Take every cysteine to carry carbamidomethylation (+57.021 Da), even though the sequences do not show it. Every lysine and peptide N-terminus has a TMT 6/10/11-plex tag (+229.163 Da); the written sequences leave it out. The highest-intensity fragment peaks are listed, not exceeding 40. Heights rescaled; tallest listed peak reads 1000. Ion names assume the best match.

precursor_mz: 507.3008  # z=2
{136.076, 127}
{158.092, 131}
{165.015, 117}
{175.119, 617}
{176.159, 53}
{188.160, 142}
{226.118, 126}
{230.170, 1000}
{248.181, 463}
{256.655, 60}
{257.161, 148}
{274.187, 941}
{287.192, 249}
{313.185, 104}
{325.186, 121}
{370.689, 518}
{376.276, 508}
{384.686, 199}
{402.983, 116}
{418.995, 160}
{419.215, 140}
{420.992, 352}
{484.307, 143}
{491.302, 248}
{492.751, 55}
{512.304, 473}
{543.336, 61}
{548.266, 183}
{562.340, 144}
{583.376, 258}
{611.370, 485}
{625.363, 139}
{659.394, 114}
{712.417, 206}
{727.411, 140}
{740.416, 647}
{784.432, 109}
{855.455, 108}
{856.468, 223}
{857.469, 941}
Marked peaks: 175.119 (y1), 274.187 (y2), 727.411 (y6), 287.192 (b1), 512.304 (b3), 611.370 (b4), 740.416 (b5), 158.092 (y1-NH3), 257.161 (y2-NH3), 484.307 (a3), 583.376 (a4), 712.417 (a5), 325.186 (PQV internal), 230.170 (whole tag)
Candidates, best first:
1) GPQVEVR (prob. 95%)
Molecular formula: C41[13C]4H77N12[15N]O13
Theoretical neutral mass: 1012.5868 Da
Intensity explained: 50%
Bonds covered: 5 of 6
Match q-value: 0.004
Protein match: Protein AHNAK2 (AHNAK2, Q8IVF2)
Position in protein: 1263-1269
Protein's organism: Homo sapiens
Observed mass: 1012.587 Da
Order not shown by the fragments: P2-Q3

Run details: Origin (species): Homo sapiens. Conditions of this sample: material: lung tissue; clinical group: never-smoker lung adenocarcinoma without EGFR or ALK alteration; extract: tryptic peptides, high-pH reversed-phase fraction, global proteome; fraction: 2. The protein sample was treated with trypsin for digestion. Setup: Q Exactive, HCD.